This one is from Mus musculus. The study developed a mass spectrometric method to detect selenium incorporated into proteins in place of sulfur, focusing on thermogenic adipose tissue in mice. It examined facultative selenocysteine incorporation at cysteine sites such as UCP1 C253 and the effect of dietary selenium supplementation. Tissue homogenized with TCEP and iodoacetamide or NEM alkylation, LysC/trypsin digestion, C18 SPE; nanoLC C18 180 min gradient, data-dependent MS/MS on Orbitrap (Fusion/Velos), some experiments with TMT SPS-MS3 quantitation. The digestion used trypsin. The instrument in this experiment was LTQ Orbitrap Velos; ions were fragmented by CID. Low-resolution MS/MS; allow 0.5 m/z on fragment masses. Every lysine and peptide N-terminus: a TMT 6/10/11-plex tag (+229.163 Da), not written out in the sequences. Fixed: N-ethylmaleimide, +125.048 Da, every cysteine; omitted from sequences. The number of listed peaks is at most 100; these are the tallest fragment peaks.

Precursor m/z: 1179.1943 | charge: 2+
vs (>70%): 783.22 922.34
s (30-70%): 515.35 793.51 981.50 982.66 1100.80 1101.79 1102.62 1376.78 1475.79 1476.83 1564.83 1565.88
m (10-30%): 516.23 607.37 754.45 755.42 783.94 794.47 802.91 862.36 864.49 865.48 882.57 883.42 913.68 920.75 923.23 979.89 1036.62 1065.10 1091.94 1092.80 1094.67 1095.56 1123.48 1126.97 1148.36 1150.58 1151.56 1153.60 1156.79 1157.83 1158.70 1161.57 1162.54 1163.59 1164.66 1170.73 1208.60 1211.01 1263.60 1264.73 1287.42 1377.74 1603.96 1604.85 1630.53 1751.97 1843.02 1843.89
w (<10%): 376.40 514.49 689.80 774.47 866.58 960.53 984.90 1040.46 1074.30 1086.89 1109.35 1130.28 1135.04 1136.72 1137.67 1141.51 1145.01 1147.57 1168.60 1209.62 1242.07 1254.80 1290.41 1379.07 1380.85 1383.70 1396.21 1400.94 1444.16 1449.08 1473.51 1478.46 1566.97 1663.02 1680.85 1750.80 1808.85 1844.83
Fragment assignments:
y(1)+ +K 376.40
y(4)+ +GSS 607.37
y(5)+ +F 754.45
y(6)+ +Q 882.57
y(7)+ +V 981.50
y(8)+ +I 1094.67
y(10)+ +KL 1564.83
y(10)++ 783.22
y(12)+ +YD 1843.02
y(12)++ 922.34
b(3)+ +GID 515.35
b(5)+ +YD 793.51
b(6)+ +K 1150.58
b(7)+ +L 1263.60
b(8)+ +I 1376.78
b(9)+ +V 1475.79
b(10)+ +Q 1603.96
b(11)+ +F 1750.80
y(6)-H2O+ 864.49
y(6)-NH3+ 865.48
y(11)-NH3+ 1663.02
b(3)+ 13C 516.23
b(5)+ 13C 794.47
y(6)-NH3+ 13C 866.58
b(7)+ 13C 1264.73
b(8)+ 13C 1377.74
b(9)+ 13C 1476.83
Likeliest peptide: GIDYDKLIVQFGSSK (prob. 99%)
Cleavages seen: 9 of 14
Species: Mus musculus
Measured neutral mass: 2356.374 Da
Residues whose order the peaks leave open: G1-D3, Y4-D5, G12-S14